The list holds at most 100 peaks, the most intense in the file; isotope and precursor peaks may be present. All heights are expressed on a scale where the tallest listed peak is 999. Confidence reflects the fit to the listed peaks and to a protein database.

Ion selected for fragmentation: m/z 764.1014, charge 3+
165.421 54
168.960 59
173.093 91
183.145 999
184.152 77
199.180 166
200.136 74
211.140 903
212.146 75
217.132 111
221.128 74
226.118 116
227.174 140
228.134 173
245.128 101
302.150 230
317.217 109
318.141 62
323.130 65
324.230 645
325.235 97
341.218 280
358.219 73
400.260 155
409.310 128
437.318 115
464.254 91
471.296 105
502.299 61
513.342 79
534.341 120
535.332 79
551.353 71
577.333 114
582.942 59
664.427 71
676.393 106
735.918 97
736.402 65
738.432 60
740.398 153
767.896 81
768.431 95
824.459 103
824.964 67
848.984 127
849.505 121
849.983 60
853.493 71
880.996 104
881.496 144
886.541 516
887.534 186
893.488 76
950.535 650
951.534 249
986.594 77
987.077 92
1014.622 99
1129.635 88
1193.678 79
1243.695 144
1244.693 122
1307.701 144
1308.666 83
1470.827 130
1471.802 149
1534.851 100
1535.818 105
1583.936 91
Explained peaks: y3 +GLK at 317.217 | y4 +M(ox) at 464.254 | y5 +I at 577.333 | y6 +Y at 740.398 | y7 +L at 853.493 | y8 +P at 950.535 | y10 +DK at 1193.678 | y11 +N at 1307.701 | y13 +NL at 1534.851 | y14²⁺ +I at 824.459 | y15²⁺ +L at 880.996 | b2 +AT at 173.093 | y5-CH4SO at 513.342 | y8-CH4SO at 886.541 | y11-CH4SO at 1243.695 | y13-CH4SO at 1470.827 | b3-H2O at 302.150 | b15-NH3²⁺ at 848.984 | internal-PIL at 324.230 | internal-LIN at 341.218 | internal-FPIL at 471.296 | internal-KPLY at 502.299 | internal-PILIN at 551.353 | internal-PIL 13C at 325.235 | y14²⁺ 13C at 824.964 | y15²⁺ 13C at 881.496 | y8 13C at 951.534 | y11-CH4SO 13C at 1244.693
Interpretation: ATFPILINLNDKPLYIM(ox)GLK, 0.99
PTMs: oxidation on M17
Chemical formula: C108H176N24O28S
Mass error: +0.7 ppm
Matched intensity: 46%
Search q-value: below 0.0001
Protein: Cell shape-determining protein (SP_1548, A0A0H2UR15)
Residues: 401-420
Species: Streptococcus pneumoniae
Neutral mass: 2289.282 Da
Order not shown by the fragments: A1-T2, F3-I5, N8-L9, D11-K12, G18-K20

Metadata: Sampled organism(s): Streptococcus pneumoniae TIGR4. Recorded for this sample: strain: TIGR4; material: purified 70S ribosome; genotype: wild type; extract: in-gel trypsin digest, three gel slices. Protease: trypsin. Spectrometer: Q Exactive HF.